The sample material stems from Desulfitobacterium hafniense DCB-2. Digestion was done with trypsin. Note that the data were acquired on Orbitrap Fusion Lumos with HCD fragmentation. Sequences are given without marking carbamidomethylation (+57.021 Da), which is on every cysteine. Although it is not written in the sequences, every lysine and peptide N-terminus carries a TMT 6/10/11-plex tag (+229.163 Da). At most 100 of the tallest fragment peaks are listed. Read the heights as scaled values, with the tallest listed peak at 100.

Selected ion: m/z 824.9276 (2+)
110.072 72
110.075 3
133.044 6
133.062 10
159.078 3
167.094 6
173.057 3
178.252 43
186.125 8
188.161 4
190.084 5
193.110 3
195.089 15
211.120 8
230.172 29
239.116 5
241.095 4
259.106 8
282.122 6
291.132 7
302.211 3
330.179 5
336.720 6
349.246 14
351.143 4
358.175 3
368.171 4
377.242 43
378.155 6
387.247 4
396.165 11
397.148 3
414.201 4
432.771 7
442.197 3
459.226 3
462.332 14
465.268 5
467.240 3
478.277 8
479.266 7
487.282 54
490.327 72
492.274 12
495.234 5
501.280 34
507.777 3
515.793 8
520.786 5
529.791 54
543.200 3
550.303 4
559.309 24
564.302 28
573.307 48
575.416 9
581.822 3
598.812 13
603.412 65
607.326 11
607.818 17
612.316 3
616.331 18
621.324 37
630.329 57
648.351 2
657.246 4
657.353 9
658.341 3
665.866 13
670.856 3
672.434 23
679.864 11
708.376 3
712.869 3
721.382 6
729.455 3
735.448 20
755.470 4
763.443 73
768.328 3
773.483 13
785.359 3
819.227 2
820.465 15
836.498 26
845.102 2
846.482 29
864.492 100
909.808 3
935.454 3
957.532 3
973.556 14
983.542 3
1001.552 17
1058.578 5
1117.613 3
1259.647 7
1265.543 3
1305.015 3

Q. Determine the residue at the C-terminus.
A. N, that is, asparagine.

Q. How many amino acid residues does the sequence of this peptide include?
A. Peptide length = 13 residues.

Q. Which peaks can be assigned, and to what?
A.
* 110.072 = immonium H
* 133.044 = immonium C(cam)
* 133.062 = y1
* 159.078 = internal TG
* 167.094 = internal HG-CO
* 173.057 = y2-NH3
* 190.084 = y2
* 195.089 = internal HG
* 211.120 = internal TH-CO
* 230.172 = tag ion
* 239.116 = internal TH
* 241.095 = internal GSN-H2O
* 259.106 = internal GSN
* 282.122 = internal HGS
* 291.132 = y3
* 349.246 = a1
* 358.175 = internal GSNV
* 377.242 = b1
* 396.165 = internal HGSN
* 462.332 = a2
* 490.327 = b2
* 492.274 = b6-H2O^2
* 501.280 = b6^2
* 520.786 = b7-H2O^2
* 529.791 = b7^2
* 564.302 = b8-H2O^2
* 573.307 = b8^2
* 575.416 = a3
* 603.412 = b3
* 621.324 = b9-H2O^2
* 630.329 = b9^2
* 670.856 = b10-H2O^2
* 679.864 = b10^2
* 721.382 = b11-H2O^2
* 735.448 = a4
* 763.443 = b4
* 768.328 = y8-NH3
* 785.359 = y8
* 836.498 = a5
* 846.482 = b5-H2O
* 864.492 = b5
* 973.556 = a6
* 983.542 = b6-H2O
* 1001.552 = b6
* 1058.578 = b7
* 1259.647 = b9

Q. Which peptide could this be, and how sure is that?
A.
- FLICTHGSNVTGN - confident, 99%

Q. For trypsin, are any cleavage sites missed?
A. It has none.

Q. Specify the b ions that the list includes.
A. b1, b2, b3, b4, b5, b6, b7, b8, b9 and b10.

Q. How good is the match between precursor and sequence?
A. The theoretical value, m/z 824.9194, yields a relative error of +10.0 ppm.